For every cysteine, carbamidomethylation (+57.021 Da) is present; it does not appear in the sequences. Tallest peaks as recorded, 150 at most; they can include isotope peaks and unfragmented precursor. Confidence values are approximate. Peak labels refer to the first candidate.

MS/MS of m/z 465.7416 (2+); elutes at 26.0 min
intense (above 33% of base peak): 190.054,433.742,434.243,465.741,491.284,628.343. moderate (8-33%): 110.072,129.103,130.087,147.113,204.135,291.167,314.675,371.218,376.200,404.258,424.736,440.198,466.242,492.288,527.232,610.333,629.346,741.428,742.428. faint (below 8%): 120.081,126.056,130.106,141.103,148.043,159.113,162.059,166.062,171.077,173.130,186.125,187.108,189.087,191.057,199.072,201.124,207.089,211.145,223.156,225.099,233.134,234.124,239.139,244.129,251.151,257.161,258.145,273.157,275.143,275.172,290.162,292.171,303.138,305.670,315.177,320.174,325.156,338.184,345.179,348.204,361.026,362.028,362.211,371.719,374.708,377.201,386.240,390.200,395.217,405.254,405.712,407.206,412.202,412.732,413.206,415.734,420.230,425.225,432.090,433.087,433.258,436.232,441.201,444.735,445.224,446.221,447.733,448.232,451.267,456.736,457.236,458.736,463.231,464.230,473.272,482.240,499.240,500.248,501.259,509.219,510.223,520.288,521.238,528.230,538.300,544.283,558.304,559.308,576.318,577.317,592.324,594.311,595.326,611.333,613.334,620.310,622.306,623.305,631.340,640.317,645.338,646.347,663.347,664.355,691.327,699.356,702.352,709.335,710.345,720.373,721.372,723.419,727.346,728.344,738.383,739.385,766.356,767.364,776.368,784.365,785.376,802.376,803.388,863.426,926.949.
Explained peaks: 147.113 = y1; 204.135 = y2; 291.167 = y3; 491.284 = y5; 628.343 = y6; 314.675 = y6++; 741.428 = y7; 371.218 = y7++; 190.054 = b1; 303.138 = b2; 440.198 = b3; 527.232 = b4; 640.317 = b5; 727.346 = b6; 784.365 = b7; 129.103 = y1-H2O; 130.087 = y1-NH3; 186.125 = y2-H2O; 187.108 = y2-NH3; 273.157 = y3-H2O; 386.240 = y4-H2O; 473.272 = y5-H2O; 610.333 = y6-H2O; 305.670 = y6-H2O++; 723.419 = y7-H2O; 362.211 = y7-H2O++; 239.139 = b2-CH4SO; 376.200 = b3-CH4SO; 463.231 = b4-CH4SO; 509.219 = b4-H2O; 576.318 = b5-CH4SO; 622.306 = b5-H2O; 663.347 = b6-CH4SO; 709.335 = b6-H2O; 720.373 = b7-CH4SO; 766.356 = b7-H2O; 162.059 = a1; 275.143 = a2; 412.202 = a3; 699.356 = a6; 433.742 = precursor-CH4SO++; 456.736 = precursor-H2O++; 465.741 = precursor++; 173.130 = int SL-CO; 201.124 = int SL; 207.089 = int HS-H2O; 223.156 = int IH-CO; 225.099 = int HS; 251.151 = int IH; 258.145 = int LSG; 320.174 = int IHS-H2O; 338.184 = int IHS; 345.179 = int SLSG; 451.267 = int IHSL; 110.072 = imm. H; 130.106 = y1-H2O 13C; 191.057 = b1 13C; 292.171 = y3 13C; 315.177 = y6++ 13C; 371.719 = y7++ 13C; 377.201 = b3-CH4SO 13C; 413.206 = a3 13C; 434.243 = precursor-CH4SO++ 13C; 441.201 = b3 13C; 457.236 = precursor-H2O++ 13C; 466.242 = precursor++ 13C; 492.288 = y5 13C; 510.223 = b4-H2O 13C; 577.317 = b5-CH4SO 13C; 611.333 = y6-H2O 13C; 623.305 = b5-H2O 13C; 629.346 = y6 13C; 664.355 = b6-CH4SO 13C; 721.372 = b7-CH4SO 13C; 728.344 = b6 13C; 742.428 = y7 13C; 767.364 = b7-H2O 13C
Candidate peptides:
1. [Acetyl]-M[Oxidation]IHSLSGK (secure)
Formula: C39H67N11O13S | Theoretical neutral mass: 929.4641 Da | Precursor mass error: +4.9 ppm | Share of listed intensity explained: 86% | Backbone bonds with an ion: 7 of 7 | Precursor neutral mass: 929.469 Da | Residues whose order the peaks leave open: none

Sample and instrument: This one is from Homo sapiens. The proteins were cleaved with trypsin. Fragmentation used: HCD.